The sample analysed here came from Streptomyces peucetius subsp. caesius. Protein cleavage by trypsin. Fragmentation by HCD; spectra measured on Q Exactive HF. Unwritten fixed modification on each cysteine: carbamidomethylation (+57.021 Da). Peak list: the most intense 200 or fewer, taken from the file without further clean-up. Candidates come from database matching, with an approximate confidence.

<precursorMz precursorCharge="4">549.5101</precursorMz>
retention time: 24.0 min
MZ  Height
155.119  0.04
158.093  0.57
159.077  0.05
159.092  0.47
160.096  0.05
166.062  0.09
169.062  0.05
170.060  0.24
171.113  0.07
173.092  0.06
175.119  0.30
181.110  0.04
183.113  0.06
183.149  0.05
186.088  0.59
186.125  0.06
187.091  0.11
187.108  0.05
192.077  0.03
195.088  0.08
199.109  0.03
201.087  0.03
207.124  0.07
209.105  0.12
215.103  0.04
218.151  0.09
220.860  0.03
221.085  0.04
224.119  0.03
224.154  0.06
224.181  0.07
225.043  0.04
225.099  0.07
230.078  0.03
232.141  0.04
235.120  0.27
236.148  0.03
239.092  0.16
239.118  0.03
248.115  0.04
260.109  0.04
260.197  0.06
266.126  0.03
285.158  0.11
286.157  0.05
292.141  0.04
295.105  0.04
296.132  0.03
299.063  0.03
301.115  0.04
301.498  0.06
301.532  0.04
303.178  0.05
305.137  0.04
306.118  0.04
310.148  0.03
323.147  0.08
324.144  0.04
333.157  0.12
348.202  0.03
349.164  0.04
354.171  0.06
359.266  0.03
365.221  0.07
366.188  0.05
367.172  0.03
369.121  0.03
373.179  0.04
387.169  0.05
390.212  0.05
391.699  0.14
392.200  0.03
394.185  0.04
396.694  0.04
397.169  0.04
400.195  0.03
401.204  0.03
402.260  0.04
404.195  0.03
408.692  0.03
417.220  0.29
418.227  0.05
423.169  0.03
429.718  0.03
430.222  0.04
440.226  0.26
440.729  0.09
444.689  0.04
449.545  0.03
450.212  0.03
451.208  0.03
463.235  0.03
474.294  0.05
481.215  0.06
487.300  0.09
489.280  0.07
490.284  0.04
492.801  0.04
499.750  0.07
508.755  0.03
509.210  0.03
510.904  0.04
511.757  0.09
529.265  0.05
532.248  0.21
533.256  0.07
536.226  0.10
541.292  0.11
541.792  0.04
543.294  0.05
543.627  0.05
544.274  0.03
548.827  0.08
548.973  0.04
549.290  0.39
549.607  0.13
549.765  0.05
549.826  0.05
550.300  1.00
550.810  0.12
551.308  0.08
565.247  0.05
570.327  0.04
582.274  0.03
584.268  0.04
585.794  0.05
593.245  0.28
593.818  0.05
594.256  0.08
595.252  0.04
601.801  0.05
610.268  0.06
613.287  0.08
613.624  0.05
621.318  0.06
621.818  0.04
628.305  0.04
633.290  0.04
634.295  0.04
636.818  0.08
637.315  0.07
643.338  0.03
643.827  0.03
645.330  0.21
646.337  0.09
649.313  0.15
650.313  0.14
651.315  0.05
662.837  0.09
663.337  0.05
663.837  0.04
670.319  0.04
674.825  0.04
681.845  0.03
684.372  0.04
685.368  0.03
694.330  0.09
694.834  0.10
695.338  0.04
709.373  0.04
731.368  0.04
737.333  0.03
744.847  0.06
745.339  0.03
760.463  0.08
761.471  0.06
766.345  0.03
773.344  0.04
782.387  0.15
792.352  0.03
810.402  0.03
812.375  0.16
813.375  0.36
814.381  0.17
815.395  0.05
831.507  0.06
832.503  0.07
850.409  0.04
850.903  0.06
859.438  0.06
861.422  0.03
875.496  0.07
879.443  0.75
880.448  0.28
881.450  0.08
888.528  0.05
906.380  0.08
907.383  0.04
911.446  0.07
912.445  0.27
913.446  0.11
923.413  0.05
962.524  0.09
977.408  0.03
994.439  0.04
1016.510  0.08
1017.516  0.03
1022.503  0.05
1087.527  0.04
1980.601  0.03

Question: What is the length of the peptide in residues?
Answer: 21 residues.

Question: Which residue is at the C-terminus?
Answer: Arginine (R).

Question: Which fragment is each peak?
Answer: 175.119 (y1 +R), 232.141 (y2 +G), 303.178 (y3 +A), 417.220 (y4 +N), 532.248 (y5 +D), 645.330 (y6 +L), 782.387 (y7 +H), 391.699 (y7++), 879.443 (y8 +P), 440.226 (y8++), 1016.510 (y9 +H), 508.755 (y9++), 1087.527 (y10 +A), 544.274 (y10++), 401.204 (y11+++ +N), 636.818 (y12++ +A), 694.330 (y13++ +D), 744.847 (y14++ +T), 850.409 (y17++ +GGP), 670.319 (y20+++ +ATH), 610.268 (b6), 354.171 (b7++ +P), 923.413 (b9 +TD), 994.439 (b10 +A), 158.093 (y1-NH3), 286.157 (y3-NH3), 400.195 (y4-NH3), 628.305 (y6-NH3), 861.422 (y8-H2O), 499.750 (y9-H2O++), 813.375 (y16-NH3++), 582.274 (a6), 301.115 (internal DAN), 323.147 (internal NAH), 348.202 (internal PHL), 349.164 (internal HGGP), 367.172 (internal ATHG), 394.185 (internal ANAH), 159.092 (imm(W)), 160.096 (imm(W) M+1), 392.200 (y7++ M+1), 418.227 (y4 M+1), 440.729 (y8++ M+1), 533.256 (y5 M+1), 637.315 (y12++ M+1), 646.337 (y6 M+1), 694.834 (y13++ M+1), 695.338 (y13++ M+2), 850.903 (y17++ M+1), 880.448 (y8 M+1), 881.450 (y8 M+2), 1017.516 (y9 M+1)

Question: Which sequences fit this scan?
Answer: WATHGGPTDANAHPHLDNAGR - near certain

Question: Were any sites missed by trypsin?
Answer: None.

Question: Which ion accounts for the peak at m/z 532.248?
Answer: The signal at m/z 532.248 corresponds to y5, namely the last 5 residues (DNAGR), charge 1+.

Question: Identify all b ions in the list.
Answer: b6, b7, b9 and b10.